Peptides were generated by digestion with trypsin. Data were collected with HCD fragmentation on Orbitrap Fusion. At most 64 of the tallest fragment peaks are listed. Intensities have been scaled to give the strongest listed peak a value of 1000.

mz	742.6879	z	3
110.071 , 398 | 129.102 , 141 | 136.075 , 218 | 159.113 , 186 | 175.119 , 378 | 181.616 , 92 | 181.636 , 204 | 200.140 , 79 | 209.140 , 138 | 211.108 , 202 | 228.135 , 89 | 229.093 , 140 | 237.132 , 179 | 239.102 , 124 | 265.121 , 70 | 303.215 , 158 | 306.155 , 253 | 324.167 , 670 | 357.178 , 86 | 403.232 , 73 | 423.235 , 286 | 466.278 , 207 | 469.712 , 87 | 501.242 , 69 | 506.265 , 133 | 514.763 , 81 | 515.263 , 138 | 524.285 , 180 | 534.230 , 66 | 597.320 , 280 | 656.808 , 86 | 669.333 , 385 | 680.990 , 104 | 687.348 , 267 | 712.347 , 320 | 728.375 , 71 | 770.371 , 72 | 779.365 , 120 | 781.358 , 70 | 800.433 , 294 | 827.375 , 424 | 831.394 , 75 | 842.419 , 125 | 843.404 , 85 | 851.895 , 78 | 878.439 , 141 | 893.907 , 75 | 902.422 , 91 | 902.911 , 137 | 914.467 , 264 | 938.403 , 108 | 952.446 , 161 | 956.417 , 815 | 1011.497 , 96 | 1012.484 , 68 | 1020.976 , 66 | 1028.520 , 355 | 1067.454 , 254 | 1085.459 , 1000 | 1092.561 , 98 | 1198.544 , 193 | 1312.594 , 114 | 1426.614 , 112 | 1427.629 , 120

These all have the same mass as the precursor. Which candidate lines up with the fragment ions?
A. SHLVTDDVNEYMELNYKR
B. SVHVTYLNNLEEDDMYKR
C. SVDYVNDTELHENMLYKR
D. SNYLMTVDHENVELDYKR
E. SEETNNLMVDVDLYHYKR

Choose B, SVHVTYLNNLEEDDMYKR. The b and y ions that match come to 3 for A, 20 for B, 3 for C, 3 for D and 3 for E.

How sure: 99%
Ions assigned: 110.071 H immonium; 136.075 Y immonium; 159.113 a2+; 175.119 y1+; 200.140 int(LN-CO); 228.135 int(LN); 229.093 int(NN); 265.121 int(TY); 303.215 y2+; 306.155 b3-H2O+; 324.167 b3+; 357.178 int(NLE); 423.235 b4+; 466.278 y3+; 514.763 b9++; 524.285 b5+; 534.230 y8-H2O++; 597.320 y4+; 669.333 b6-H2O+; 687.348 b6+; 712.347 y5+; 800.433 b7+; 827.375 y6+; 851.895 y13++; 893.907 y14-NH3++; 902.422 y14++; 914.467 b8+; 938.403 y7-H2O+; 956.417 y7+; 1011.497 b9-NH3+; 1028.520 b9+; 1067.454 y8-H2O+; 1085.459 y8+; 1198.544 y9+; 1312.594 y10+